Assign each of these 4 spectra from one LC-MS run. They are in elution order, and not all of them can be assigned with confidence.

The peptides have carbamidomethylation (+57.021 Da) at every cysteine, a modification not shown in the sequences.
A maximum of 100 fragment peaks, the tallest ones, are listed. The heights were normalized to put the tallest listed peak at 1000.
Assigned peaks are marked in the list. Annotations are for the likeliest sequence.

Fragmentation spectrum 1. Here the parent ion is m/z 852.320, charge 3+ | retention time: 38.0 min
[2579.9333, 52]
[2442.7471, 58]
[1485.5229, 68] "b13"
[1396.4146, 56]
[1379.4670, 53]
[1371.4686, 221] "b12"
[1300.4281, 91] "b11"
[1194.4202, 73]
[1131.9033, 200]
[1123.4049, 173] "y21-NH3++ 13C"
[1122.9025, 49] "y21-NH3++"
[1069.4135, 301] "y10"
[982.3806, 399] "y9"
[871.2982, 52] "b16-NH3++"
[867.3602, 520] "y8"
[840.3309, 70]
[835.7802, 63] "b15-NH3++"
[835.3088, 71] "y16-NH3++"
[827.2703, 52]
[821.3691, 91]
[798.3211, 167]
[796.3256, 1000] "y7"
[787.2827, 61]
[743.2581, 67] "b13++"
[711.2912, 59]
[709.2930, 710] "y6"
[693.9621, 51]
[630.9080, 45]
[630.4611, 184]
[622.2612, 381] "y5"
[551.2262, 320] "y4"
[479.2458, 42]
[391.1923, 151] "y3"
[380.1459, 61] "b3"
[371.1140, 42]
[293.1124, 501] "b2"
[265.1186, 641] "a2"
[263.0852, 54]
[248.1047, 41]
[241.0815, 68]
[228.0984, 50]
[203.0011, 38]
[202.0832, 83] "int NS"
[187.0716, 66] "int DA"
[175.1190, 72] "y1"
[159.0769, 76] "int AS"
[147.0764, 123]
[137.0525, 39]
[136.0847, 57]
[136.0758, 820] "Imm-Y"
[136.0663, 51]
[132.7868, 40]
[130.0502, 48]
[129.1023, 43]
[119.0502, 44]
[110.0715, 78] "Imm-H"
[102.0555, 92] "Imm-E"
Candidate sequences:
1. YESYGMHSDDDANSDASSACSER at M+1 [0.90]
Theoretical neutral mass: 2552.9292 Da | Bond coverage: 13 of 22

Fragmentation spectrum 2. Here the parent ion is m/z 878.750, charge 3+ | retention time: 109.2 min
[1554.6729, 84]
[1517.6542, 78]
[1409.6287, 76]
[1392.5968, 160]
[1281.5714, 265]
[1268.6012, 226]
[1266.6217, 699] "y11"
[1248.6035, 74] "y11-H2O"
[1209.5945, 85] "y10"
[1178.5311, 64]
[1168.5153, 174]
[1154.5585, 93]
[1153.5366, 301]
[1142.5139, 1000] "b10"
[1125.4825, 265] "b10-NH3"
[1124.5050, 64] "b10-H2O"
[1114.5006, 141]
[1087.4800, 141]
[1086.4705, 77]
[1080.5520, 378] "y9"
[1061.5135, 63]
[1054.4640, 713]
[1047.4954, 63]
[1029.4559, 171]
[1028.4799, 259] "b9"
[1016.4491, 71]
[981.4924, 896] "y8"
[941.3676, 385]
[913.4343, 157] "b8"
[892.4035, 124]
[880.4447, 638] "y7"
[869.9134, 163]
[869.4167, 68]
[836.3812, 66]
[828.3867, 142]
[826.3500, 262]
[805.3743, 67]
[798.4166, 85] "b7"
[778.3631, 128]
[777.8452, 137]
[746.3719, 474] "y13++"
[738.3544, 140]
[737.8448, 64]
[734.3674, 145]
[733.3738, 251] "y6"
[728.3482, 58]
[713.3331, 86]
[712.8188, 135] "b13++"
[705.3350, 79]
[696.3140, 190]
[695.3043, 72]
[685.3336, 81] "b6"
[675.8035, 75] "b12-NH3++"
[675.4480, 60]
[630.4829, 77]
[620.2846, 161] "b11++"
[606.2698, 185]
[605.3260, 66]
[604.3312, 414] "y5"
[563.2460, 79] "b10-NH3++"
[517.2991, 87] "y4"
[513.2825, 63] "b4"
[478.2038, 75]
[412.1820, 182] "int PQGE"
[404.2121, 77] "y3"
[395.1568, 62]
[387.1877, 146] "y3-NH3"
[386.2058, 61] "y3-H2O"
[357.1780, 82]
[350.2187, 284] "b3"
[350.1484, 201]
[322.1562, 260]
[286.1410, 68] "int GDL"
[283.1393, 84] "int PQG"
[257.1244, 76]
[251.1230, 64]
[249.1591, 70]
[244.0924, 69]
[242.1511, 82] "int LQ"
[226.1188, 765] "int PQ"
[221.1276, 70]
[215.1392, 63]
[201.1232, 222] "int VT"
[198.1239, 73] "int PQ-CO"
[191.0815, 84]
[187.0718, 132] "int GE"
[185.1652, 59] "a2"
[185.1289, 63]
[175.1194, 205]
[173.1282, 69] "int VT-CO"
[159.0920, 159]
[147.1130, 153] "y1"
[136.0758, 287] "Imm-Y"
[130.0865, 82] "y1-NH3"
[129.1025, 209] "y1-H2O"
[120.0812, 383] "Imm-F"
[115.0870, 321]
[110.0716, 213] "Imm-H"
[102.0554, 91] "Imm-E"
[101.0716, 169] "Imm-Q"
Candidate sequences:
1. VLHYGDLDDNPQGEVTFESLQEK at M+1 [0.80]
2. VLHYGDLDDNPQ(deam)GEVTFESLQEK [0.05]

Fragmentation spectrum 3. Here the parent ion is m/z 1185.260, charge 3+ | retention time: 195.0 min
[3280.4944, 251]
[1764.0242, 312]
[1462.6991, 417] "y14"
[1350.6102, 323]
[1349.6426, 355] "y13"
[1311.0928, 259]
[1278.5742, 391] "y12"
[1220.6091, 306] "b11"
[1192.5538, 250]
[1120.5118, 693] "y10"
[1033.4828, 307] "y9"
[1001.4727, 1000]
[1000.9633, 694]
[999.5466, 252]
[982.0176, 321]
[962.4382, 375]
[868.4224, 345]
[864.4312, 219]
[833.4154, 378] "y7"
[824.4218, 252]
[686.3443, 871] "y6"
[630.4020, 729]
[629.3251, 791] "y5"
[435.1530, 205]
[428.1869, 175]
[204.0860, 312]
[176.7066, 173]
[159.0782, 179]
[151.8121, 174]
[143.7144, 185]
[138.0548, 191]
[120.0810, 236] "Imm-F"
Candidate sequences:
1. LLPQPDPQ(deam)QMAPIFASNLELASASAEFGPEQQK [0.25]
2. LLPQPDPQQ(deam)MAPIFASNLELASASAEFGPEQQK [0.20]
3. LLPQ(deam)PDPQQMAPIFASNLELASASAEFGPEQQK [0.20]
4. LLPQPDPQQMAPIFASNLELASASAEFGPEQQK at M+1 [0.10]
5. other [0.25]

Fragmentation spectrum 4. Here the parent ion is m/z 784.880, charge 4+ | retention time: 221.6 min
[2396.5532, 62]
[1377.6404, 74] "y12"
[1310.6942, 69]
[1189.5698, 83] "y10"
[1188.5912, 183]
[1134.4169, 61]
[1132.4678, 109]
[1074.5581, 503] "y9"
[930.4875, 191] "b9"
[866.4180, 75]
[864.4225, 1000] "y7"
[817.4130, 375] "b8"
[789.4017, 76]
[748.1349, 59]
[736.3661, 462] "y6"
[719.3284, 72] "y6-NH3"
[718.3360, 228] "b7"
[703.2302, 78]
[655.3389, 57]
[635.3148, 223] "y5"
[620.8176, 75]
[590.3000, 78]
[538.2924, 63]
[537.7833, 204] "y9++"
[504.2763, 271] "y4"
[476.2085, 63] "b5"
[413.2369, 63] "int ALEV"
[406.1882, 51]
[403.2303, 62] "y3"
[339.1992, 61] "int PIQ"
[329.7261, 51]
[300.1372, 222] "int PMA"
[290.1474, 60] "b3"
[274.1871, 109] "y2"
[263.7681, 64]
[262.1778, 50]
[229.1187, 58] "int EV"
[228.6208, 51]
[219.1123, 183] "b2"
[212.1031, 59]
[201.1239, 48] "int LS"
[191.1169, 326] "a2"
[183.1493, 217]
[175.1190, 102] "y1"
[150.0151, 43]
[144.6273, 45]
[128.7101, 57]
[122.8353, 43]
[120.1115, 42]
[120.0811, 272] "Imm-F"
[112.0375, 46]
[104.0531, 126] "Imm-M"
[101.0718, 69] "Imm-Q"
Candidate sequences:
1. AFADALEVIPMALSENSGMN(deam)PIQTMTEVR [0.60]
2. AFADALEVIPMALSEN(deam)SGMNPIQTMTEVR [0.35]
The fragments leave the site open.

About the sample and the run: Derived from Homo sapiens. Proteins were proteolysed with trypsin. Which fragmentation method? HCD.